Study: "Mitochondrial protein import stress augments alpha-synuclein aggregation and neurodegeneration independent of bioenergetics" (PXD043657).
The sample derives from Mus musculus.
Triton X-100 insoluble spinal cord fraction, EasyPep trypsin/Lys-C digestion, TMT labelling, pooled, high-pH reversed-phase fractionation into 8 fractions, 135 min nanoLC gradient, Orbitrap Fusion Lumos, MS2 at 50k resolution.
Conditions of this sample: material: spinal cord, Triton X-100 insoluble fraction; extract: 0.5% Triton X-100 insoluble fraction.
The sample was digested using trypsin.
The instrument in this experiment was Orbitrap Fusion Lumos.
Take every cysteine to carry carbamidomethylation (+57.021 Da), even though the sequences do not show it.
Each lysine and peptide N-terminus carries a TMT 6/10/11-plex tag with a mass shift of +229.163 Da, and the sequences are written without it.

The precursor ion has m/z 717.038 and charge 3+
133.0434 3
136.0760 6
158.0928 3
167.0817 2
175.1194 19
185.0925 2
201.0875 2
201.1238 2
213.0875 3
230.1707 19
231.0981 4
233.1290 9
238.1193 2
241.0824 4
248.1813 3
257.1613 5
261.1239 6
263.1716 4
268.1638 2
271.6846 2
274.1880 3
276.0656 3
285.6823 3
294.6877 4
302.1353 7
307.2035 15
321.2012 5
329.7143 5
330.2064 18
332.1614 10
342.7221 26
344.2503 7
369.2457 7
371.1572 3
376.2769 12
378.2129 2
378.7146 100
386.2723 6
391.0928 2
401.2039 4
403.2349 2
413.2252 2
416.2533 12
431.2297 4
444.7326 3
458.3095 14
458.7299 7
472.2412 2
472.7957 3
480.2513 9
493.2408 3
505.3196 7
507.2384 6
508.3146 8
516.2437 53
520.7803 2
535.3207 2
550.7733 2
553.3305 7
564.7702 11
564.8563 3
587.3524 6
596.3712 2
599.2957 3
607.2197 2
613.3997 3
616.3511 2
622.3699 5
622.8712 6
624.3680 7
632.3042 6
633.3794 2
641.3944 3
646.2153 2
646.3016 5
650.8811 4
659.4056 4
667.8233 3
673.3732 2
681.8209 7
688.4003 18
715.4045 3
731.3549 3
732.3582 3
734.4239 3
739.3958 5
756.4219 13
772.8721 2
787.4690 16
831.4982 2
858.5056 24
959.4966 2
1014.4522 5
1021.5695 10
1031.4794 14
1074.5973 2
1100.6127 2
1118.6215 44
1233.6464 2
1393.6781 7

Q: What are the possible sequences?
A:
1. RPSAN[+0.9840]CDPYAVTEAIVR, 0.99

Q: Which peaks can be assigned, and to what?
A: immonium C(cam) = 133.04, immonium Y = 136.08, y1-NH3 = 158.09, int PS-H2O = 167.08, y1 = 175.12, int PS = 185.09, int EA = 201.09, int VT = 201.12, int DP = 213.09, tag ion = 230.17, int TE = 231.10, int PY-CO = 233.13, y2-NH3 = 257.16, int PY = 261.12, y2 = 274.19, int N[+0.9840]C = 276.07, b3^2+ = 285.68, int TEA = 302.14, b4^2+ = 321.20, int PYA = 332.16, int PSAN[+0.9840] = 371.16, b5^2+ = 378.71, b1 = 386.27, int N[+0.9840]CD = 391.09, int AVTE = 401.20, int PYAV = 431.23, y4 = 458.31, b6^2+ = 458.73, b7-H2O^2+ = 507.24, b7^2+ = 516.24, b3-NH3 = 553.33, b8^2+ = 564.77, y5 = 587.35, a4 = 613.40, b4-NH3 = 624.37, b4 = 641.39, int PSAN[+0.9840]CD = 646.22, b9^2+ = 646.30, b10^2+ = 681.82, y6 = 688.40, b11^2+ = 731.35, b5-NH3 = 739.40, b5 = 756.42, b12-H2O^2+ = 772.87, y7 = 787.47, y8 = 858.51, b7-NH3 = 1014.45, y9 = 1021.57, b7 = 1031.48, y10-H2O = 1100.61, y10 = 1118.62, y11 = 1233.65, y12 = 1393.68

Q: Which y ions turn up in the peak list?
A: y1, y2, y4, y5, y6, y7, y8, y9, y10, y11 and y12.

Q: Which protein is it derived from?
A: Glutamine synthetase (Glul, P15105), residues 341 to 357; it is shared, with other genes numbering 1.